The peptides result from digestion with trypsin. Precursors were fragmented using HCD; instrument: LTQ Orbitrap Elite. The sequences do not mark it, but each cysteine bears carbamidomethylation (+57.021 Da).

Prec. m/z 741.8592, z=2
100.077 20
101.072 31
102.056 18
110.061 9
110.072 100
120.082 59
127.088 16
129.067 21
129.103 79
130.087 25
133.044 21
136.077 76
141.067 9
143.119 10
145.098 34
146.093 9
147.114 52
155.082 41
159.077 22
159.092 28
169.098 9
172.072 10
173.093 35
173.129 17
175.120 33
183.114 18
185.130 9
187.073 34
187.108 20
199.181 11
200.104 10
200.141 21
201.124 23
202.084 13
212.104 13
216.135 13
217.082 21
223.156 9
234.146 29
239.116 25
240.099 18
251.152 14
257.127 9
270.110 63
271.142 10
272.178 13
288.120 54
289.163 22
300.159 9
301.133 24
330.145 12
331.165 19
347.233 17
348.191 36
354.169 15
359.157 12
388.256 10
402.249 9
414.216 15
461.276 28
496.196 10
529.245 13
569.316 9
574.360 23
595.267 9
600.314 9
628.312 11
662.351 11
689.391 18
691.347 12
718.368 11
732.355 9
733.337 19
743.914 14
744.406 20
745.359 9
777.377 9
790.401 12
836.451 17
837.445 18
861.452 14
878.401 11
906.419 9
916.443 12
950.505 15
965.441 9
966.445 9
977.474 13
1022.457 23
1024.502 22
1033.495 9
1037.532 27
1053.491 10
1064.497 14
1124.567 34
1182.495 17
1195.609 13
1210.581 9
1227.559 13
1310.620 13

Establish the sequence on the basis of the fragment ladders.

Precursor (2+) at m/z 741.8592: neutral mass 1481.704 Da.

y ladder, read from the C-terminal end, beginning with water plus a proton (19.018):
y1 147.114: +128.096 = K
y2 234.146: +87.032 = S
y3 348.191: +114.045 = N
y4 461.276: +113.085 = L/I
y5 574.360: +113.084 = L/I
y6 689.391: +115.031 = D
y7 836.451: +147.060 = F
y8 950.505: +114.054 = N
y9 1037.532: +87.027 = S
y10 1124.567: +87.035 = S
y11 1195.609: +71.042 = A
y12 1310.620: +115.011 = D
Delta (MH+ - last y): 172.09 = possibly A + T (order not shown)

Take a proton (1.007) as the start and read the b series from the N-terminus:
b2 173.093: +172.086 = possibly A + T (order not shown)
b3 288.120: +115.027 = D
b4 359.157: +71.037 = A
b(n) 1022.457: +663.300 = a gap (residues unknown)

From these steps alone: {172.086}DASSNFDLLNSK. L is written for L/I.

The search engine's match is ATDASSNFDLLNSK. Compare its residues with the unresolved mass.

172.086 = AT (calculated 172.085)
Peptide mass: 1481.700 Da (calculated).

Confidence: firm
Fragment assignments: 147.11 y1 | 234.15 y2 | 348.19 y3 | 461.28 y4 | 574.36 y5 | 689.39 y6 | 836.45 y7 | 950.51 y8 | 1037.53 y9 | 1124.57 y10 | 1195.61 y11 | 1310.62 y12 | 173.09 b2 | 288.12 b3 | 359.16 b4 | 1022.46 b10 | 129.10 y1-H2O | 130.09 y1-NH3 | 216.14 y2-H2O | 331.17 y3-NH3 | 155.08 b2-H2O | 270.11 b3-H2O | 145.10 a2 | 733.34 precursor-NH3²⁺ | 120.08 imm(F)